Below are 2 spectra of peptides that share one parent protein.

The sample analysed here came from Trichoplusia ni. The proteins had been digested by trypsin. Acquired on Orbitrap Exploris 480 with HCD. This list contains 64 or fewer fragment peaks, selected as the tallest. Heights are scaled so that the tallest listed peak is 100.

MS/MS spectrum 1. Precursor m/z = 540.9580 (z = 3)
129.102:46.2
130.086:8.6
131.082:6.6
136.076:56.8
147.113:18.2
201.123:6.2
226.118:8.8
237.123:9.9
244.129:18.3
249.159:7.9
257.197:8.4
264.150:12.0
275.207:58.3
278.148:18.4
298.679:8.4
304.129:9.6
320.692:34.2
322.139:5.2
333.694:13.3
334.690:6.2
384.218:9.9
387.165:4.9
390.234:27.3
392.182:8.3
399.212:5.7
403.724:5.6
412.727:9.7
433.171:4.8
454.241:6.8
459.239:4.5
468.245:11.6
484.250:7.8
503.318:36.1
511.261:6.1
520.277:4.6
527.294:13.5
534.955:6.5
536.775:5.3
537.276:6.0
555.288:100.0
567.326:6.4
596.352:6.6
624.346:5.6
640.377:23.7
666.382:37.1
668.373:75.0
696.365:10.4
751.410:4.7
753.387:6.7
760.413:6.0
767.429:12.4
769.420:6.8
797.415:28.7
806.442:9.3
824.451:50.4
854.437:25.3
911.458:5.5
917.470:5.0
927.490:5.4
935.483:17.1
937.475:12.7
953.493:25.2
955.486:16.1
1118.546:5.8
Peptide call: TPREAIEGTYIDKK, secure, 99%
Interpreted peaks: 147.113 (y1+), 275.207 (y2+), 390.234 (y3+), 503.318 (y4+), 666.382 (y5+), 333.694 (y5++), 767.429 (y6+), 384.218 (y6++), 824.451 (y7+), 412.727 (y7++), 953.493 (y8+), 760.413 (y13++), 484.250 (b4+), 555.288 (b5+), 278.148 (b5++), 668.373 (b6+), 334.690 (b6++), 797.415 (b7+), 399.212 (b7++), 854.437 (b8+), 955.486 (b9+), 1118.546 (b10+), 129.102 (y1-H2O+), 130.086 (y1-NH3+), 257.197 (y2-H2O+), 806.442 (y7-H2O+), 403.724 (y7-H2O++), 935.483 (y8-H2O+), 468.245 (y8-H2O++), 751.410 (y13-H2O++), 537.276 (b5-H2O+), 937.475 (b9-H2O+), 527.294 (a5+), 640.377 (a6+), 769.420 (a7+), 927.490 (a9+), 534.955 (p-H2O+++), 244.129 (internal DK), 304.129 (internal GTY-H2O), 322.139 (internal GTY), 392.182 (internal YID), 454.241 (internal PREA), 520.277 (internal YIDK), 567.326 (internal PREAI), 696.365 (internal PREAIE), 136.076 (imm. Y)

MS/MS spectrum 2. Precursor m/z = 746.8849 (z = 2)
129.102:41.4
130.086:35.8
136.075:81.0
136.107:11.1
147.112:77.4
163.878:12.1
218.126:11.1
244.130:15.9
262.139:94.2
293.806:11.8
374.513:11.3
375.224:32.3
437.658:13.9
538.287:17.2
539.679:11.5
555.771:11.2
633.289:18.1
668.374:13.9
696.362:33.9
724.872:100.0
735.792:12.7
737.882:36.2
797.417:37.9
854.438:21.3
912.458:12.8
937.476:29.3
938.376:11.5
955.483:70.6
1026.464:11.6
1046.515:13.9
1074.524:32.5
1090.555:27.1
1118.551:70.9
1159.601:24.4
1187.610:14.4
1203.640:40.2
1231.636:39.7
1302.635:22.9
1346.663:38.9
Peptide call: TPREAIEGTYIDK, secure, 99%
Interpreted peaks: 147.112 (y1+), 262.139 (y2+), 375.224 (y3+), 538.287 (y4+), 696.362 (y6+), 668.374 (b6+), 797.417 (b7+), 854.438 (b8+), 955.483 (b9+), 1118.551 (b10+), 1231.636 (b11+), 1346.663 (b12+), 129.102 (y1-H2O+), 130.086 (y1-NH3+), 244.130 (y2-H2O+), 937.476 (b9-H2O+), 1090.555 (a10+), 1203.640 (a11+), 737.882 (p-H2O++), 136.075 (imm. Y)

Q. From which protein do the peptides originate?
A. Small ribosomal subunit protein uS17 (LOC113499276, A0A7E5W4F0).

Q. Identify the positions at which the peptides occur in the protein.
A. TPREAIEGTYIDK (44-56), TPREAIEGTYIDKK (44-57).

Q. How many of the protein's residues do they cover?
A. 14 of its 156 residues (9%).